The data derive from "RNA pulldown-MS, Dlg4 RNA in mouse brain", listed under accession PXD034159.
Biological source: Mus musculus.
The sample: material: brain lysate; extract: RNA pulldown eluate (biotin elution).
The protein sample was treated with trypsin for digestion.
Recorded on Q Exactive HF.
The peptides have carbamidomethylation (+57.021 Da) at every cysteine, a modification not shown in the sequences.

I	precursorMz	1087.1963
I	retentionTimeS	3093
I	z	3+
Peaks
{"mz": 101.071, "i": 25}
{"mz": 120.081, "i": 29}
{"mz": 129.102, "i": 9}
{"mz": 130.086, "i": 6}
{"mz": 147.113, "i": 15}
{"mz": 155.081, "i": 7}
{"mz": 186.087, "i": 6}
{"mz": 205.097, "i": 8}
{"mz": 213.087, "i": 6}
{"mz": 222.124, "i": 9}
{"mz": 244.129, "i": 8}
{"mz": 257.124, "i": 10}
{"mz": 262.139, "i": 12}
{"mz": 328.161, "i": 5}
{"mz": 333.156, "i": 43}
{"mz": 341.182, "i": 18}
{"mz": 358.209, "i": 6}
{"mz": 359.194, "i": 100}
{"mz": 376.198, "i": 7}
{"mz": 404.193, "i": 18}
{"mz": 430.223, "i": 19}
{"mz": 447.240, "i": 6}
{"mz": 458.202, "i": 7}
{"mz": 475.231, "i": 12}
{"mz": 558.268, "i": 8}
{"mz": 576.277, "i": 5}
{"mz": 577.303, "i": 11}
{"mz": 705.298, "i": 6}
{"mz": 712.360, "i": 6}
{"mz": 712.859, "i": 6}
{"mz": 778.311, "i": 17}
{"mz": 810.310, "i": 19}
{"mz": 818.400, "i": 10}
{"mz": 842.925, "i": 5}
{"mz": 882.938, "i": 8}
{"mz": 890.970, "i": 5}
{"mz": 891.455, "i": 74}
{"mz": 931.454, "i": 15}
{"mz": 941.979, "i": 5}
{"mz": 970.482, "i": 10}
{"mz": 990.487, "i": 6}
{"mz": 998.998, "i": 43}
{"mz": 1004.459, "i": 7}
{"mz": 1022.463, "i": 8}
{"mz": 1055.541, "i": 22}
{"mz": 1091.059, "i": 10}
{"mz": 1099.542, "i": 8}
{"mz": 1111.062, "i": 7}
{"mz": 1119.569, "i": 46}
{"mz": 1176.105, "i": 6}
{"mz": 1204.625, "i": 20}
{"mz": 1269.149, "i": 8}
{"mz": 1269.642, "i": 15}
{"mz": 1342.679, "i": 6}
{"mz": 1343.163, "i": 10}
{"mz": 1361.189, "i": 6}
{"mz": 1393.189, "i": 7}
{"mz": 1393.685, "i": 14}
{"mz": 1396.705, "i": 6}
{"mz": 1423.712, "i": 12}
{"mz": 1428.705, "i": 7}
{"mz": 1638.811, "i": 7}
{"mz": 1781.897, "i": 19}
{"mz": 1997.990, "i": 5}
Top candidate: FGQAATM[+15.9949]EGIGAIGGTPPAFNRPAPGAEFAPN[+0.9840]K, 99%
Calculated mass: 3258.5768 Da | Explained intensity: 87% | Bonds covered: 23 of 32 | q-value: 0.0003 | Protein's organism: Mus musculus
Peak assignments: y1 = 147.11; y2 = 262.14; y3 = 359.19; y4 = 430.22; y5 = 577.30; y9 = 931.45; y11 = 1099.54; y16²⁺ = 842.93; y17 = 1781.90; y17²⁺ = 891.46; y18²⁺ = 941.98; y19²⁺ = 970.48; y20²⁺ = 999.00; y21²⁺ = 1055.54; y22²⁺ = 1091.06; y23²⁺ = 1119.57; y24²⁺ = 1176.11; y25²⁺ = 1204.63; y26²⁺ = 1269.15; y27²⁺ = 1342.68; y28²⁺ = 1393.19; y29²⁺ = 1428.71; b2 = 205.10; b3 = 333.16; b4 = 404.19; b5 = 475.23; b6 = 576.28; b10 = 1022.46; y1-H2O = 129.10; y1-NH3 = 130.09; y2-H2O = 244.13; y3-H2O = 341.18; y17-NH3²⁺ = 882.94; y20-NH3²⁺ = 990.49; y23-NH3²⁺ = 1111.06; y28-CH4SO²⁺ = 1361.19; y29-CH4SO²⁺ = 1396.71; b5-NH3 = 458.20; b6-H2O = 558.27; b7-H2O = 705.30; b10-H2O = 1004.46; a4 = 376.20; PG internal = 155.08; GQ internal = 186.09; PN[+0.9840] internal = 213.09; GQA internal = 257.12; GQAA internal = 328.16; imm(Q) = 101.07; imm(F) = 120.08; y26²⁺ 13C = 1269.64; y28²⁺ 13C = 1393.69